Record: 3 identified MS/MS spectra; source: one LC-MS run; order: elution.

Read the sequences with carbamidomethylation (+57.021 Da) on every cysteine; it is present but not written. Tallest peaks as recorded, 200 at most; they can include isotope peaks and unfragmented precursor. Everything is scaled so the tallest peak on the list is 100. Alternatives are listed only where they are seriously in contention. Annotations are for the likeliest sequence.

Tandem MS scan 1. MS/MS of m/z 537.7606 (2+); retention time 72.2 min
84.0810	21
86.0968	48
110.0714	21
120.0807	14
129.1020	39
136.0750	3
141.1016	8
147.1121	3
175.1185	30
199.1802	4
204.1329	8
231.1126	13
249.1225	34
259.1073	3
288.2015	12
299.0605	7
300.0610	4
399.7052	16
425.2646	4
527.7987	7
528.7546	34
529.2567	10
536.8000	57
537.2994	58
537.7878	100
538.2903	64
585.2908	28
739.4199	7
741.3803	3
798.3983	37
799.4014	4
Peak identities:
175.1185,y1 +R
288.2015,y2 +L
425.2646,y3 +H
585.2908,y4 +C
741.3803,y6 +GV
798.3983,y7 +G
399.7052,y7^2
259.1073,b2-H2O
249.1225,a2
528.7546,parent-H2O^2
86.0968,Imm-L/I
110.0714,Imm-H
120.0807,Imm-F
529.2567,parent-H2O^2+i
799.4014,y7+i
Best match: EFGGVCHLR (very high, 99%)
Monoisotopic mass: 1073.5076 Da
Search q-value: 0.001
Organism: Pseudomonas putida
Precursor neutral mass: 1073.507 Da

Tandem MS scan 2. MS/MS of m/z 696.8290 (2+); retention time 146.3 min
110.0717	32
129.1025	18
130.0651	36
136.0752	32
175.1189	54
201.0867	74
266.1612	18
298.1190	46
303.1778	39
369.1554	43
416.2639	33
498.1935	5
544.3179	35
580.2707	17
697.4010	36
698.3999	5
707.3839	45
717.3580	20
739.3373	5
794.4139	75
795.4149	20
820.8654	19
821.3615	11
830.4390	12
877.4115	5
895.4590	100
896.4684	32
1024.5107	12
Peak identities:
175.1189,y1 +R
303.1778,y2 +Q
416.2639,y3 +I
544.3179,y4 +Q
707.3839,y5 +Y
794.4139,y6 +S
895.4590,y7 +T
1024.5107,y8 +E
298.1190,b2 +(-17.03)-QW
369.1554,b3 +A
498.1935,b4 +E
201.0867,internal-AE
136.0752,Imm-Y
795.4149,y6+i
896.4684,y7+i
Best match: (-17.03)-QWAETSYQIQR (very high, 99%)
Monoisotopic mass: 1391.6470 Da
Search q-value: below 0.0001
Organism: Pseudomonas putida
Precursor neutral mass: 1391.643 Da

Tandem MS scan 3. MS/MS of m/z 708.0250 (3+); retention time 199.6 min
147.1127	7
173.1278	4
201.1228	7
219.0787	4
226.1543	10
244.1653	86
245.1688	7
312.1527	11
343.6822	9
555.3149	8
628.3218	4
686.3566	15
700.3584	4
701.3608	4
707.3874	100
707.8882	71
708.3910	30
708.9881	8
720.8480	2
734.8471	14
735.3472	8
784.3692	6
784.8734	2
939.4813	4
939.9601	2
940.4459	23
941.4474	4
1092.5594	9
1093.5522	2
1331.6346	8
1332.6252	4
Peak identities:
147.1127,y1 +K
244.1653,y2 +P
555.3149,y5 +PVD
219.0787,b2 +SM
940.4459,b8
1331.6346,b11 +PFF
734.8471,b12^2 +H
784.3692,b13^2 +V
939.9601,b16^2 +PVD
226.1543,y2-H2O
628.3218,internal-PFFHV
245.1688,y2+i
735.3472,b12^2+i
784.8734,b13^2+i
941.4474,b8+i
Best match: SMVEWHGIPFFHVPVDPK (high, 90%)
Monoisotopic mass: 2121.0506 Da
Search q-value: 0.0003
Organism: Pseudomonas putida
Precursor neutral mass: 2121.053 Da

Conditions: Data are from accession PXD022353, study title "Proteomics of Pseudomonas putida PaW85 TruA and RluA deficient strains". The sample was taken from Pseudomonas putida KT2440. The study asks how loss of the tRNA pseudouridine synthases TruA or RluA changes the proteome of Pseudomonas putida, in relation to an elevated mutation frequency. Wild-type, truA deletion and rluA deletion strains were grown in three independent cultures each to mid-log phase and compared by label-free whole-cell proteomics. Protein cleavage by trypsin. Which instrument? LTQ Orbitrap XL.